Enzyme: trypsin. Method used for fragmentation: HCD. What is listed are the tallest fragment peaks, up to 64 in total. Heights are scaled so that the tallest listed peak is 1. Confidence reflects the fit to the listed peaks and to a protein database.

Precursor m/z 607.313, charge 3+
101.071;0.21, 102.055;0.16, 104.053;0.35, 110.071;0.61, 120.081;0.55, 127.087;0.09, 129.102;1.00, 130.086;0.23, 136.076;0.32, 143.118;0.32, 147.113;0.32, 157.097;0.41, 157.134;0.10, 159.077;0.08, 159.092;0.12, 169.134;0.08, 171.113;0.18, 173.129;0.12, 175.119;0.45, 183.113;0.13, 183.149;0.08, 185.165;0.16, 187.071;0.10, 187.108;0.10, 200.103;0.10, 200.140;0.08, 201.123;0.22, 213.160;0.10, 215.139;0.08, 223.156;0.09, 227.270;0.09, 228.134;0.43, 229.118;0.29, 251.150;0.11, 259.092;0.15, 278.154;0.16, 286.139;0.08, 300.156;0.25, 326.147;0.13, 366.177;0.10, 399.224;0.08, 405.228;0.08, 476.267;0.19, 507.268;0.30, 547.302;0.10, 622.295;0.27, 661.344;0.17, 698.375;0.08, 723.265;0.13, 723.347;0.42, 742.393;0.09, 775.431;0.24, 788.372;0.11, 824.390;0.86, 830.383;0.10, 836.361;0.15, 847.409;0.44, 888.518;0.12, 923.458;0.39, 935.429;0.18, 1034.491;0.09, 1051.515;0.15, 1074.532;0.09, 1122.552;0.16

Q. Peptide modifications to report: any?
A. None to report.

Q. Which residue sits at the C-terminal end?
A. R (arginine).

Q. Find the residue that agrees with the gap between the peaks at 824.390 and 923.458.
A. The gap equals 99.068 and corresponds to valine (V), which has a residue mass of 99.068.

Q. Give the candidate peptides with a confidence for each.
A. GVAVEELAQVTTDNFAR (99%)

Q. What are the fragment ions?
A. y1 at 175.119, y4 at 507.268, y5 at 622.295, y6 at 723.347, y7 at 824.390, y8 at 923.458, y9 at 1051.515, y10 at 1122.552, b2 at 157.097, b3 at 228.134, b7 at 698.375, y9-NH3 at 1034.491, a2 at 129.102, a3 at 200.140, internal VA-CO at 143.118, internal VA at 171.113, internal VT-CO at 173.129, internal VT-H2O at 183.113, internal AQ at 200.103, internal VT at 201.123, internal EE at 259.092, immonium Q at 101.071, immonium E at 102.055, immonium F at 120.081
Apparently also in the isolation window: LDAVVFTGGIGENAAMVR/3 at m/z 607.32, with b2 at 229.118, b3 at 300.156, b4 at 399.224, y3 at 405.228, y4 at 476.267, y5 at 547.302, y6 at 661.344, y8 at 847.409, y11 at 1074.532